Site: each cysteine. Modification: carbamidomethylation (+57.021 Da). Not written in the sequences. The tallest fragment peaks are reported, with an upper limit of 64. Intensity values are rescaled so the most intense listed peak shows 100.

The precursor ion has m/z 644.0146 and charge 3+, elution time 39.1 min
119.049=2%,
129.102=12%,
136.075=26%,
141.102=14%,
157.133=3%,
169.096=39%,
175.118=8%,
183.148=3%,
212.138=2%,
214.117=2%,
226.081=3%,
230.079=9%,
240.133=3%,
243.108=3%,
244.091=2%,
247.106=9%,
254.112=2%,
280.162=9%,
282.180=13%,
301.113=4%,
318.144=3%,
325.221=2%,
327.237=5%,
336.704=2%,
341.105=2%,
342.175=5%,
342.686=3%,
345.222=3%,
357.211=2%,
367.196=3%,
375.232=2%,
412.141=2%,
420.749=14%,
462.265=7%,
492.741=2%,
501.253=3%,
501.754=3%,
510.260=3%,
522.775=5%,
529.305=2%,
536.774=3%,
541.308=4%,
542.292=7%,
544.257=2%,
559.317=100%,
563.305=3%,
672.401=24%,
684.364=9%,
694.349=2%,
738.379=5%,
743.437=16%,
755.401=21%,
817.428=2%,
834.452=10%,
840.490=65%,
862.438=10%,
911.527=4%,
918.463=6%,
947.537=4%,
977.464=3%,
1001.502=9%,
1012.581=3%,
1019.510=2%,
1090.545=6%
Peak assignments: 559.317: y5, 840.490: y8, 169.096: int. AP, 136.075: Imm-Y, 672.401: y6, 755.401: b7, 743.437: y7, 141.102: int. AP-CO, 420.749: y8^2, 282.180: int. PAL, 280.162: y5^2, 1001.502: b9-H2O, 684.364: b6, 175.118: y1, 542.292: y5-NH3, 462.265: y4, 1090.545: b10, 918.463: b8, 327.237: b3, 342.175: int. VQN, 738.379: y14^2, 301.113: int. NDA, 541.308: y5-H2O, 911.527: y9, 501.754: b9-H2O^2 13C, 510.260: b9^2, 342.686: b6^2, 243.108: int. QN, 536.774: b10-H2O^2, 240.133: int. APA, 501.253: b9-H2O^2, 1012.581: y10, 336.704: y6^2, 1019.510: b9, 375.232: y3
Peptide: KVVQNDAYTAPALPSSIR, confident
Chemical formula: C85H140N24O27
Calculated mass: 1929.0320 Da
Error: -5.2 ppm
Bond coverage: 13 of 17
Protein: Polymerase delta-interacting protein 3 (POLDIP3, Q9BY77)
Order taken from the database: K1-V3, N5-D6, S16-I17

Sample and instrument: The sample originates from Homo sapiens. How were the ions fragmented? By HCD.